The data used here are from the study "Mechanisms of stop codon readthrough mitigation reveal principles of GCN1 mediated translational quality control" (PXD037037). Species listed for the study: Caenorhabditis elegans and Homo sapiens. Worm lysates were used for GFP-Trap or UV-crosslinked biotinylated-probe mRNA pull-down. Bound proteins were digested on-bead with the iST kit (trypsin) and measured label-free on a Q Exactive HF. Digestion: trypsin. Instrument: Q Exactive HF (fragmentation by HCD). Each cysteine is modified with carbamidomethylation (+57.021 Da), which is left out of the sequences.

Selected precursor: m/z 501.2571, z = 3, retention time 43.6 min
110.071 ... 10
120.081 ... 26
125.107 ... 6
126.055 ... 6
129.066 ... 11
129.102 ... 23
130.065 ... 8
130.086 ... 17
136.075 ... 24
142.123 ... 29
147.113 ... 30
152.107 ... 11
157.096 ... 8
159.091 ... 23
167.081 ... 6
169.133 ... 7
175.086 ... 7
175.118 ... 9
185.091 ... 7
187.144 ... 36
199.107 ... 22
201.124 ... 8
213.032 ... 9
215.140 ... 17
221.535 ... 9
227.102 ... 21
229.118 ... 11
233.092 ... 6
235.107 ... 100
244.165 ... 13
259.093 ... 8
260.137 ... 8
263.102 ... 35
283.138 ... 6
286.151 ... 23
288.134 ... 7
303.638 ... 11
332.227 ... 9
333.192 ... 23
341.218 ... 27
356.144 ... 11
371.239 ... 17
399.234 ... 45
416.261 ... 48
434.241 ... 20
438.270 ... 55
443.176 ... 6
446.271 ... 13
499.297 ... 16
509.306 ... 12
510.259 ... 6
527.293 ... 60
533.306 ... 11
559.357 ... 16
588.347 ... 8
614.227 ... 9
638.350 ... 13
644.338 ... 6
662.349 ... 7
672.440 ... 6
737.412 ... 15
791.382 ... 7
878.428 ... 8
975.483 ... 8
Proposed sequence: RELQPSEEVTWK (99%)
Mods: none
Elemental formula: C66H104N18O22
Precursor mass error: -5.2 ppm
Intensity explained: 32%
Bonds covered: 10 of 11
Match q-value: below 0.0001
From protein: NADH dehydrogenase [ubiquinone] 1 beta subcomplex subunit 1 (NDUFB1, O75438)
Protein's organism: Homo sapiens
Precursor neutral mass: 1500.749 Da
Matched peaks:
y1-H2O 129.102
y1-NH3 130.086
y1 147.113
Imm-W 159.091
b2 286.151
y2 333.192
a3 371.239
b3 399.234
y3 434.241
PSEE internal 443.176
a4 499.297
b4-NH3 510.259
b4 527.293
y4 533.306
y5-H2O 644.338
y5 662.349
y6 791.382
y7 878.428
y8 975.483
Likely co-fragmented peptide: DFVEAPPPK/2 at m/z 500.26, with y2 244.165, b2 263.102, y3 341.218, y4 438.270, y5 509.306, y6 638.350